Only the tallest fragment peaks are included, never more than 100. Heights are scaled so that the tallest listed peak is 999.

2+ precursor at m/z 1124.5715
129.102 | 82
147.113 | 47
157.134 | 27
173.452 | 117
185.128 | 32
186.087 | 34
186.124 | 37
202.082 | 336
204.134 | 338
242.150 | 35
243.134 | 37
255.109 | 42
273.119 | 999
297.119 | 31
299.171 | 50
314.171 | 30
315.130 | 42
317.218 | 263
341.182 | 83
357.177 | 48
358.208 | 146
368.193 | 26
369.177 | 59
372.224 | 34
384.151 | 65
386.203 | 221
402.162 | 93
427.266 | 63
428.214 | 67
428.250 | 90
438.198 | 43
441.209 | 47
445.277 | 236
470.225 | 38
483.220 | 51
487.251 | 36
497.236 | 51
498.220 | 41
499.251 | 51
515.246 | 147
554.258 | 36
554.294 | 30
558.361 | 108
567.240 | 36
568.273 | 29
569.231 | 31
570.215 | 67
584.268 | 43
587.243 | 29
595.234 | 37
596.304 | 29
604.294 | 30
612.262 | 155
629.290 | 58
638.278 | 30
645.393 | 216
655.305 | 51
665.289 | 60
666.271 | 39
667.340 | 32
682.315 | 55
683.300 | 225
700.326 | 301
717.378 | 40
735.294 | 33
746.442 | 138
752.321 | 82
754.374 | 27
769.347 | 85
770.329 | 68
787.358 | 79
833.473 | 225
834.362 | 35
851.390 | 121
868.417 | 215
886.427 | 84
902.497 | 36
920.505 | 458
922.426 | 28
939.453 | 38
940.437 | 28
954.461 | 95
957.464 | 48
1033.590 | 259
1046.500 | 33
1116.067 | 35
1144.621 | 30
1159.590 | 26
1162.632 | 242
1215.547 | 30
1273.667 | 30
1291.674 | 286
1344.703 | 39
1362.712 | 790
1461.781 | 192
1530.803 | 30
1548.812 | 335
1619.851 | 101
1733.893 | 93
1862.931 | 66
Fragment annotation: 147.113 y(1) +K, 204.134 y(2) +G, 317.218 y(3) +I, 445.277 y(4) +Q, 558.361 y(5) +L, 645.393 y(6) +S, 746.442 y(7) +T, 833.473 y(8) +S, 920.505 y(9) +S, 1033.590 y(10) +L, 1162.632 y(11) +E, 1291.674 y(12) +E, 1362.712 y(13) +A, 1461.781 y(14) +V, 1548.812 y(15) +S, 1619.851 y(16) +A, 1733.893 y(17) +N, 1862.931 y(18) +E, 202.082 b(2) +SN, 273.119 b(3) +A, 386.203 b(4) +I, 515.246 b(5) +E, 629.290 b(6) +N, 700.326 b(7) +A, 787.358 b(8) +S, 886.427 b(9) +V, 957.464 b(10) +A, 1215.547 b(12) +EE, 129.102 y(1)-H2O, 186.124 y(2)-H2O, 427.266 y(4)-H2O, 428.250 y(4)-NH3, 902.497 y(9)-H2O, 1144.621 y(11)-H2O, 1273.667 y(12)-H2O, 1344.703 y(13)-H2O, 1530.803 y(15)-H2O, 255.109 b(3)-H2O, 368.193 b(4)-H2O, 369.177 b(4)-NH3, 497.236 b(5)-H2O, 498.220 b(5)-NH3, 612.262 b(6)-NH3, 682.315 b(7)-H2O, 683.300 b(7)-NH3, 769.347 b(8)-H2O, 770.329 b(8)-NH3, 868.417 b(9)-H2O, 939.453 b(10)-H2O, 940.437 b(10)-NH3, 358.208 a(4), 487.251 a(5), 157.134 internal AI-CO, 185.128 internal AI, 186.087 internal NA, 242.150 internal LQ, 243.134 internal IE, 297.119 internal ENA-H2O, 299.171 internal NAI, 314.171 internal AIE, 315.130 internal ENA, 357.177 internal IEN, 402.162 internal ENAS, 428.214 internal NAIE
Leading candidate: SNAIENASVAEELSSTSLQIGK
Confidence: 0.70
Next best: SNALENASVAEELSSTSLQIGK 0.30
I/L variants: identical fragment masses.

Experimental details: Species listed for the study: Sulfurospirillum multivorans and Sulfurospirillum cavolei NBRC 109482. Recorded for this sample: material: cells; extract: crude extract, short SDS gel cleanup. Protein cleavage by trypsin. Fragmentation was carried out by HCD, with Orbitrap Fusion as the instrument.